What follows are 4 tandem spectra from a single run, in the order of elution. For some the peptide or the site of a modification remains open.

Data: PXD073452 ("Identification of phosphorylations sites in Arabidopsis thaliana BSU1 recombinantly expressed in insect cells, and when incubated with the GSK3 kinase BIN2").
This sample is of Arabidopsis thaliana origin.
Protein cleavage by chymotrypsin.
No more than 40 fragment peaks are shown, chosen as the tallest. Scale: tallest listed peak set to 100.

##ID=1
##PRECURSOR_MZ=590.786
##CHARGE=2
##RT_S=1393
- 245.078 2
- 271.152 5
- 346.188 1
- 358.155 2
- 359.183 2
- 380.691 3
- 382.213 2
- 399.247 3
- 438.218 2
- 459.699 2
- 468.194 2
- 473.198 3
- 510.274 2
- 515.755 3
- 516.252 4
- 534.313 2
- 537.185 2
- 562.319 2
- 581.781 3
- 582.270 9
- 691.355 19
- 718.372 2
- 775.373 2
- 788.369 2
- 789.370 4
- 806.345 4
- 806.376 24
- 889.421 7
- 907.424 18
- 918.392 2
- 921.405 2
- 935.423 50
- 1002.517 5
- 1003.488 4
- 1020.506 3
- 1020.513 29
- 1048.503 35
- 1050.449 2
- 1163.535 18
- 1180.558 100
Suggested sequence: RNKYEDEIN
P(correct): 0.99
Elemental formula: C49H77N15O19
Peaks accounted for: 271.152 -> b2, 399.247 -> b3, 562.319 -> b4, 691.355 -> b5, 806.376 -> b6, 935.423 -> b7, 1048.503 -> b8, 788.369 -> b6-H2O, 918.392 -> b7-NH3, 459.699 -> b7-NH3(2+), 515.755 -> b8-H2O(2+), 516.252 -> b8-NH3(2+), 534.313 -> a4, 907.424 -> a7, 1020.513 -> a8, 581.781 -> precursor-H2O(2+), 582.270 -> precursor-NH3(2+), 1180.558 -> precursor, 245.078 -> internal-ED, 537.185 -> internal-YEDE

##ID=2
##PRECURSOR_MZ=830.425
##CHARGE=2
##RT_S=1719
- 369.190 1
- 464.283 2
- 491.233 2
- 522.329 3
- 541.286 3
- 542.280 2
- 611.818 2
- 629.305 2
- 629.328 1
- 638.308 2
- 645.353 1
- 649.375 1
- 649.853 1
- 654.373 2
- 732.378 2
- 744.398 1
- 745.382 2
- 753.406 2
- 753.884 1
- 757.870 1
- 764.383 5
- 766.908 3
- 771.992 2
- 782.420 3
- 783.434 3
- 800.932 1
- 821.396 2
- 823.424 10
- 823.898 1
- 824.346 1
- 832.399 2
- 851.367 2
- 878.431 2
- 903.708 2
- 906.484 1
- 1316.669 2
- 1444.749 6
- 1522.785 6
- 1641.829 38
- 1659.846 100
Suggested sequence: QSKYEELQITAGRH
P(correct): 0.80
Peaks accounted for: 541.286 -> y5, 654.373 -> y6, 782.420 -> y7, 1316.669 -> y11, 1444.749 -> y12, 878.431 -> b7, 1659.846 -> precursor

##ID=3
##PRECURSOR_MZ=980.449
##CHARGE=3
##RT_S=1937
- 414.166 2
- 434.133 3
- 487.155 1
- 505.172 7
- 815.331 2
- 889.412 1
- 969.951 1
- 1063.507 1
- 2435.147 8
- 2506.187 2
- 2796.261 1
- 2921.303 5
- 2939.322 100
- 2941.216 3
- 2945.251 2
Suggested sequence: SGEC[Carbamidomethyl]APNVSVSVSTSHTTISGGGSRGGGGGGY
P(correct): 0.60
Peaks accounted for: 969.951 -> y22(2+), 2435.147 -> y27, 2506.187 -> y28, 889.412 -> y29(3+), 434.133 -> b4, 505.172 -> b5, 815.331 -> b8, 487.155 -> b5-H2O, 2939.322 -> precursor

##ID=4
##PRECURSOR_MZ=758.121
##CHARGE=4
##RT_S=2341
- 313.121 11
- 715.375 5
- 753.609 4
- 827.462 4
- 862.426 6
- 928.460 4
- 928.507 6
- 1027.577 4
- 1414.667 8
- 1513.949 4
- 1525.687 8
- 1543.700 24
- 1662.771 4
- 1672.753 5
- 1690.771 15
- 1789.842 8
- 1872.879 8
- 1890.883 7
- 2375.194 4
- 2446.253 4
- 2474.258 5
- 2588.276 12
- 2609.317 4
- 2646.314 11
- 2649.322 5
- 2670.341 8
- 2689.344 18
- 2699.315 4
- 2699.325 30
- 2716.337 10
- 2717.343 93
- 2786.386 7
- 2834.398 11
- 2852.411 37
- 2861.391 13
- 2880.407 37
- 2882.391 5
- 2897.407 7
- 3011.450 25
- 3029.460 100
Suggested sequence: EDEINKRTNAENEFVTIKKDVDGAYM
P(correct): 0.90
Elemental formula: C129H205N35O47S
Peaks accounted for: 313.121 -> y2, 1414.667 -> b12, 1543.700 -> b13, 1690.771 -> b14, 1789.842 -> b15, 1890.883 -> b16, 2375.194 -> b20, 2474.258 -> b21, 2646.314 -> b23, 2717.343 -> b24, 2880.407 -> b25, 2882.391 -> y25-H2O, 1525.687 -> b13-H2O, 1672.753 -> b14-H2O, 1872.879 -> b16-H2O, 2699.325 -> b24-H2O, 1662.771 -> a14, 2446.253 -> a21, 2689.344 -> a24, 2852.411 -> a25, 3029.460 -> precursor